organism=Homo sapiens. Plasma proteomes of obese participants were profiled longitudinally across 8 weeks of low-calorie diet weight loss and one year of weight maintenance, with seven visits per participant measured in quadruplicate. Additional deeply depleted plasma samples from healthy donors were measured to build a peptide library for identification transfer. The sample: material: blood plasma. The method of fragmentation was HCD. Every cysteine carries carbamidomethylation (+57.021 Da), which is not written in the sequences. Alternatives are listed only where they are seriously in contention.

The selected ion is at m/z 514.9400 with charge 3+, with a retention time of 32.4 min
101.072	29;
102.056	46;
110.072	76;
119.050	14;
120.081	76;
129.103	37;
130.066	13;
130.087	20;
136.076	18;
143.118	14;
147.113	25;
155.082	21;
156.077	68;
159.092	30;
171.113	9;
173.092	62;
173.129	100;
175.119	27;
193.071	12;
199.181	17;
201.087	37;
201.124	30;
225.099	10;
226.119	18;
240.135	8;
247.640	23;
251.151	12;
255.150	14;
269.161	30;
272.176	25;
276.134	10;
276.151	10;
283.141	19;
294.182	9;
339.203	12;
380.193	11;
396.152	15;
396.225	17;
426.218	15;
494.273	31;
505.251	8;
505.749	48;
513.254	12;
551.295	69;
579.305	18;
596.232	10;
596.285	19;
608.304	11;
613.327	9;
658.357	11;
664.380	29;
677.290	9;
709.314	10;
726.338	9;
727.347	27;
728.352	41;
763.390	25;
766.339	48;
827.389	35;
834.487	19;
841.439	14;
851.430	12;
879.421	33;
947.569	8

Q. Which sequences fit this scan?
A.
1. AEEEHLGILGPQLH | 99%

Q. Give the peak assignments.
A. immonium Q 101.072 | immonium E 102.056 | immonium H 110.072 | y1 156.077 | a2 173.092 | b2 201.087 | y4^2+ 247.640 | y2-H2O 251.151 | y2 269.161 | y5^2+ 276.151 | int. GPQ 283.141 | int. PQL 339.203 | y3-NH3 380.193 | int. EEH 396.152 | int. LGPQ 396.225 | y4 494.273 | y5 551.295 | b5 596.232 | y6 664.380 | b6 709.314 | b7 766.339 | y8 834.487 | a8 851.430 | b8 879.421 | y9 947.569

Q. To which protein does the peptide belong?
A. Ceruloplasmin (CP, P00450), residues 800 to 813.

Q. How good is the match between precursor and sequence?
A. By calculation the m/z is 514.9352, which means an error of +9.3 ppm.